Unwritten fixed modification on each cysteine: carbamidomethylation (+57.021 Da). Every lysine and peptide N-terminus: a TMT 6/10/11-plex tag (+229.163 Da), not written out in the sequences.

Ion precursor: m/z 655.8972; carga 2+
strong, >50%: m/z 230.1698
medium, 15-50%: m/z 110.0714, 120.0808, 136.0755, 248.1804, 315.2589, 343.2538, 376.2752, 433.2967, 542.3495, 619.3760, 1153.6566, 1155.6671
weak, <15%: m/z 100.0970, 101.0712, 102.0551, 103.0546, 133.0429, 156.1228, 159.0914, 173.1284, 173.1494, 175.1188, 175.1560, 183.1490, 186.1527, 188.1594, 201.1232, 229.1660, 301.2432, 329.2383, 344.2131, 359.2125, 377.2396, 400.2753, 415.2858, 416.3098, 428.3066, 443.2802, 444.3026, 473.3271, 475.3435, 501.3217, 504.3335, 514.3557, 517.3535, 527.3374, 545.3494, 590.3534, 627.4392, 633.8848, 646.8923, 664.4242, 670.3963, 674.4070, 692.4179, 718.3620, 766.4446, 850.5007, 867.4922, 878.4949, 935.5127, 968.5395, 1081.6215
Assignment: TLTFWGK
Estimated confidence: possible, 55%
Not ruled out: LTTFWGK [possible, 45%]
Two adjacent residues could be the other way round.
Observed mass: 1309.780 Da
What each peak is for the leading candidate:
F immonium 120.0808
W immonium 159.0914
intact tag 230.1698
y1 376.2752
y2-H2O 415.2858
a2 416.3098
y2 433.2967
b2 444.3026
a3 517.3535
b3-H2O 527.3374
b3 545.3494
y3 619.3760
prec-H2O^2 646.8923
a4 664.4242
b4-H2O 674.4070
b4 692.4179
y4 766.4446
a5 850.5007
y5 867.4922
b5 878.4949
b6 935.5127

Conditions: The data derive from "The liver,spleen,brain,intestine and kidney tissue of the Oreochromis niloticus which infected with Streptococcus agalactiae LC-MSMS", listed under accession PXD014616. The material is from Oreochromis niloticus niloticus. Sample details: fraction: 10. Digested with trypsin. MS instrument: Q Exactive | fragmentation: HCD.